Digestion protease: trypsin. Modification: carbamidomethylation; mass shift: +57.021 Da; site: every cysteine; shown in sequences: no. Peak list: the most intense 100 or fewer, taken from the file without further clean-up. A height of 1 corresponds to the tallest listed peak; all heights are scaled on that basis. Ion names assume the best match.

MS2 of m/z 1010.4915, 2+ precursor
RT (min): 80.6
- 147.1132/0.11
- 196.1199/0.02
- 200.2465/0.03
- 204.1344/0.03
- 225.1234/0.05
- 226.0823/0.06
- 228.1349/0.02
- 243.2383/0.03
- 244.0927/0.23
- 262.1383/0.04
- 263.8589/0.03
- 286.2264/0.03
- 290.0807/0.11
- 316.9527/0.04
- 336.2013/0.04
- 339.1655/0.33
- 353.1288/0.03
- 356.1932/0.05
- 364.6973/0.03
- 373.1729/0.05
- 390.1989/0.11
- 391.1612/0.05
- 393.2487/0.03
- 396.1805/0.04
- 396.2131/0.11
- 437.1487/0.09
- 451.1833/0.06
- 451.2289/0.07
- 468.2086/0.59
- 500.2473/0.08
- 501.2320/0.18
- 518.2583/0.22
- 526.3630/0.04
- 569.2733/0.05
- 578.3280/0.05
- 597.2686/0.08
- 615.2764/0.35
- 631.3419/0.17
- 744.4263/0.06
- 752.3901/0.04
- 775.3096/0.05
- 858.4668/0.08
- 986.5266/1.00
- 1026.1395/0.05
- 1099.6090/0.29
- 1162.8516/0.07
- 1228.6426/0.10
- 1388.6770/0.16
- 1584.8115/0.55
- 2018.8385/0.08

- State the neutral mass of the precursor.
  Take the m/z, subtract 1.00728, multiply what remains by 2, and you get 2018.968 Da.

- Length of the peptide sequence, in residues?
  17 amino acid residues.

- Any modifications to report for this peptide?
  Negative.

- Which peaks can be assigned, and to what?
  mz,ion
147.1132,y1 +K
262.1383,y2 +D
390.1989,y3 +Q
518.2583,y4 +Q
631.3419,y5 +I
744.4263,y6 +L
858.4668,y7 +N
986.5266,y9 +GA
1099.6090,y10 +I
1228.6426,y11 +E
1388.6770,y12 +C
356.1932,b3 +QLN
373.1729,y3-17
500.2473,y4-18
501.2320,y4-17
225.1234,b2-17
339.1655,b3-17
468.2086,b4-17
615.2764,b5-17
775.3096,b6-17
226.0823,internal-NE-18
228.1349,internal-LN
244.0927,internal-NE
290.0807,internal-CE
391.1612,internal-NEF
437.1487,internal-EFC

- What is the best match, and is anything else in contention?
  QLNEFCEIGANLIQQDK 99%

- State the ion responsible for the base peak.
  That's y9 at m/z 986.5266, in other words the last 9 residues (GANLIQQDK), charge 1+.

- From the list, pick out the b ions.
  b3.

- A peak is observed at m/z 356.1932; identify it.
  m/z 356.1932 is assigned as b3, that is, the first 3 residues (QLN), charge 1+.